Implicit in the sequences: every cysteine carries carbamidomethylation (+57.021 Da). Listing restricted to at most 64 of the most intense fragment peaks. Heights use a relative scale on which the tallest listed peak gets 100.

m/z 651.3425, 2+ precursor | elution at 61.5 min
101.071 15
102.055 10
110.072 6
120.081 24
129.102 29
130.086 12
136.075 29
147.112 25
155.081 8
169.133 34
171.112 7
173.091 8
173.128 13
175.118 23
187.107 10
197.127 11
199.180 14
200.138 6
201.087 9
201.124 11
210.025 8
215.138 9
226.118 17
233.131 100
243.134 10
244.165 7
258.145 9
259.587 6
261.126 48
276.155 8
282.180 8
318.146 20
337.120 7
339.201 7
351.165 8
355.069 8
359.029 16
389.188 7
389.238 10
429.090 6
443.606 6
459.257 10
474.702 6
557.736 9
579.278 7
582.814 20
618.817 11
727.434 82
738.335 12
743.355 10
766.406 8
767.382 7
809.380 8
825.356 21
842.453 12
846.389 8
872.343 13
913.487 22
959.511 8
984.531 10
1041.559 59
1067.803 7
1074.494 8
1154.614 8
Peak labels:
m/z 147.112: y1
m/z 276.155: y2
m/z 389.238: y3
m/z 727.434: y6
m/z 842.453: y7
m/z 913.487: y8
m/z 984.531: y9
m/z 1041.559: y10
m/z 261.126: b2
m/z 318.146: b3
m/z 389.188: b4
m/z 129.102: y1-H2O
m/z 130.086: y1-NH3
m/z 258.145: y2-H2O
m/z 197.127: b2-CH4SO
m/z 233.131: a2
m/z 171.112: int(LG)
m/z 215.138: int(LE-CO)
m/z 226.118: int(PQ)
m/z 243.134: int(LE)
m/z 339.201: int(PQL)
m/z 101.071: imm Q
m/z 102.055: imm E
Peptide: M(+15.99)LGAADPQLLEK
P(correct): 0.99
Molecular formula: C56H96N14O19S
Calculated monoisotopic mass: 1300.6697 Da
Precursor mass error: +0.6 ppm
Intensity explained: 54%
Bonds covered: 8 of 11
Protein match: phosphoribosylaminoimidazole carboxylase (AXG93_2062s1180, A0A176VEU2)
Location: 639-650
Neutral mass: 1300.670 Da
Order not fixed by the main ion series: M1-L2, P7-L9

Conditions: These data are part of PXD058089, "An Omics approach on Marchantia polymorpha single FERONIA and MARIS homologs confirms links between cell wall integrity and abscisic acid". Sampled organism(s): Marchantia polymorpha. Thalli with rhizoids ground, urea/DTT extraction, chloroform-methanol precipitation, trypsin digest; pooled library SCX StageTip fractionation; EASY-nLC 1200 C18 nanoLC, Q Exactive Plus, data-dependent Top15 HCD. Sample details: run type: fraction series; material: thallus with rhizoids; pooled conditions: Tak-1, Tak-2, Mpfer-1, Mpmri-1; extract: strong cation exchange fractionation; fraction: SCX fraction 6. Protein cleavage by trypsin. Precursors were fragmented using HCD; instrument: Q Exactive Plus.